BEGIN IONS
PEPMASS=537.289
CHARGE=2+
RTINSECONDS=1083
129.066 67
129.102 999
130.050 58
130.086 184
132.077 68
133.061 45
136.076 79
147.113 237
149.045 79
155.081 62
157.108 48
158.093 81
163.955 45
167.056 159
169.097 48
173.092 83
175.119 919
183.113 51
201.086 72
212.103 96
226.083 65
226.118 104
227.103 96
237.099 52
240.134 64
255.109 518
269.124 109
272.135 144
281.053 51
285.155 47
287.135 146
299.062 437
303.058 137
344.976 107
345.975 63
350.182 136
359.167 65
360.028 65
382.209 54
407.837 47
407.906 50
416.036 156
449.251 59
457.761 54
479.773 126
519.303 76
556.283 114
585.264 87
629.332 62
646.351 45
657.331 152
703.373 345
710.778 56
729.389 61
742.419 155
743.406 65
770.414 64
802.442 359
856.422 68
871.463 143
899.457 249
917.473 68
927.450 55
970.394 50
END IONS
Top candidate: DRVGQTIER, 99%
Mods: none | Calculated monoisotopic mass: 1072.5625 Da | Intensity explained: 43% | Cleavages seen: 8 of 8 | Protein match: Heterogeneous nuclear ribonucleoprotein M (HNRNPM, P52272) | Residues: 502-510 | Neutral mass: 1072.563 Da | Stretches of unproven order: none
Ion assignments: y1 (175.119), y5 (646.351), y6 (703.373), y7 (802.442), y8²⁺ (479.773), b2 (272.135), b5 (556.283), b6 (657.331), b7 (770.414), b8 (899.457), y1-H2O (157.108), y1-NH3 (158.093), y2-NH3 (287.135), b2-NH3 (255.109), a6 (629.332), a7 (742.419), a8 (871.463), internal VGQ (285.155)

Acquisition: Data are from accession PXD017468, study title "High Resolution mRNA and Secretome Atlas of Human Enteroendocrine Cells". Derived from Homo sapiens. Experimental condition: material: organoid conditioned medium; treatment: forskolin; dose: 10 µM; time: 24 h secretion after 5 days differentiation; extract: 10 kDa filtrate, endogenous peptides. For digestion, trypsin was used. Acquisition: HCD on Q Exactive HF.